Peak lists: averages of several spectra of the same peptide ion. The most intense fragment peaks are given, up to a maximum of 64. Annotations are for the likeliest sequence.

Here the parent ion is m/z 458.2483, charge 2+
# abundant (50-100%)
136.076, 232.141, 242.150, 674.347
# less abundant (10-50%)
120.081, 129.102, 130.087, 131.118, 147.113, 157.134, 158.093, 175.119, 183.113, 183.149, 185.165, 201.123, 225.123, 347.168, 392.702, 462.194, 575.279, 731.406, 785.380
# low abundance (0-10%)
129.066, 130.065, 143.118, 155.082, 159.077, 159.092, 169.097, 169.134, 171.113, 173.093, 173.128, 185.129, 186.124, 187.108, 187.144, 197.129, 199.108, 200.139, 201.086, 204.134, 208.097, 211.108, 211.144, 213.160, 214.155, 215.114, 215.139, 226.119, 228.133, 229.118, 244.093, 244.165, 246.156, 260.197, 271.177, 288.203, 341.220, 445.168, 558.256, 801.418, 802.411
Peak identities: 175.119 is y1; 232.141 is y2; 347.168 is y3; 462.194 is y4; 575.279 is y5; 674.347 is y6; 802.411 is y7; 242.150 is b2; 341.220 is b3; 158.093 is y1-NH3; 215.114 is y2-NH3; 445.168 is y4-NH3; 558.256 is y5-NH3; 785.380 is y7-NH3; 392.702 is y7-H2O++; 225.123 is b2-NH3; 214.155 is a2; 185.165 is VL-CO internal; 200.139 is QV-CO internal; 201.123 is LD-CO internal; 213.160 is VL internal; 228.133 is QV internal; 229.118 is LD internal
Leading candidate: LQVLDDGR - 0.99
Modifications: none | Molecular formula: C38H66N12O14 | Calculated monoisotopic mass: 914.4821 Da | From protein: Chaperone protein ClpB (clpB, P63284) | Position in protein: 691-698 | Species: Escherichia coli

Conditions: Origin (species): Escherichia coli. Fragmentation technique: HCD.